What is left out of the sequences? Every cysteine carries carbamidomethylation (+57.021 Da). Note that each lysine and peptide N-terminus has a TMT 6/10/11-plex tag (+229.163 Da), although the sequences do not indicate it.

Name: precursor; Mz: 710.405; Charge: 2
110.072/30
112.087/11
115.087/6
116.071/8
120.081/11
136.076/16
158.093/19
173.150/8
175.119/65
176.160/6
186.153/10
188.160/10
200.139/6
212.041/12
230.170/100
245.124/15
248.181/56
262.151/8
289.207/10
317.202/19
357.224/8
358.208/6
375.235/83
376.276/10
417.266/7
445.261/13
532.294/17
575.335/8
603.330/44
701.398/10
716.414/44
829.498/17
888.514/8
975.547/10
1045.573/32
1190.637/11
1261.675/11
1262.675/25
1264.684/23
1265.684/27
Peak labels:
ion	m/z
imm. R-17	112.087
y1-17	158.093
y1	175.119
tag ion	230.170
y2-17	245.124
y2	262.151
a1	289.207
b1	317.202
y3-18	357.224
y3-17	358.208
y3	375.235
a2	417.266
b2	445.261
b3	532.294
a4	575.335
b4	603.330
precursor-18^2+	701.398
b5	716.414
b6	829.498
y8	888.514
y9	975.547
b8	1045.573
Candidates: {"SQSAILTDLSR": "99%"}
Modified residues: only the fixed ones | Theoretical neutral mass: 1418.7932 Da | Matched intensity: 66% | Cleavages seen: 9 of 10 | Source protein: Tfp pilus assembly protein PilN-like (Synpcc7942_2452, Q31KD7) | Observed mass: 1418.795 Da | Order not shown by the fragments: T7-D8

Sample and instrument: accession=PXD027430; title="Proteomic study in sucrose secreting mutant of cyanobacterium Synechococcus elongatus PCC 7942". The sample analysed here came from Synechococcus elongatus PCC 7942 = FACHB-805. Experimental condition: strain: PCC 7942. The sample was digested using trypsin. Note that the instrument was Q Exactive HF.